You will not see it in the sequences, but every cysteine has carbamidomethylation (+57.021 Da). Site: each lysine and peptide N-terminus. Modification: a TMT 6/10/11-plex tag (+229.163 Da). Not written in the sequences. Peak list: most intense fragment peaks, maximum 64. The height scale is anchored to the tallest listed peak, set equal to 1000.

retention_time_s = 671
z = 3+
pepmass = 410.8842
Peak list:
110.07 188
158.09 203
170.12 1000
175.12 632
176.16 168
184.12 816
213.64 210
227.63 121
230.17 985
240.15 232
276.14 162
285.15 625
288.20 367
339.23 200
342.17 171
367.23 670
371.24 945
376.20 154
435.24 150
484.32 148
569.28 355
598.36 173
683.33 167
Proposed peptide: HSDNIM(ox)IR
Confidence: 99%
Precursor error: -6.6 ppm
Matched intensity: 80%
Measured neutral mass: 1229.631 Da
Residues the ladder does not order: none
Matched peaks: H immonium at 110.07, y1-NH3 at 158.09, y1 at 175.12, b1++ at 184.12, b2++ at 227.63, intact tag at 230.17, b3-H2O++ at 276.14, b3++ at 285.15, y2 at 288.20, a1 at 339.23, b4++ at 342.17, b1 at 367.23, y3-CH4SO at 371.24, y3 at 435.24, y4-CH4SO at 484.32, b3 at 569.28, y5-CH4SO at 598.36, b4 at 683.33

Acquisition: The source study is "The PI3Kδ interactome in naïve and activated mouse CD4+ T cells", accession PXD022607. The analysed material came from Mus musculus. Streptavidin pull-down of p110δ-AviTag or control from lysates; in-gel trypsin digestion; TMT10plex labelling; high-pH reversed-phase fractionation; nLC-MS/MS on Q Exactive Plus with HCD. Conditions of this sample: material: CD4+ T cell blasts; extract: streptavidin affinity purification; mixed: p110δ-AviTag vs control pull-down, unstimulated vs TCR-stimulated. The digesting enzyme was trypsin. MS/MS on Q Exactive Plus, fragmentation by HCD.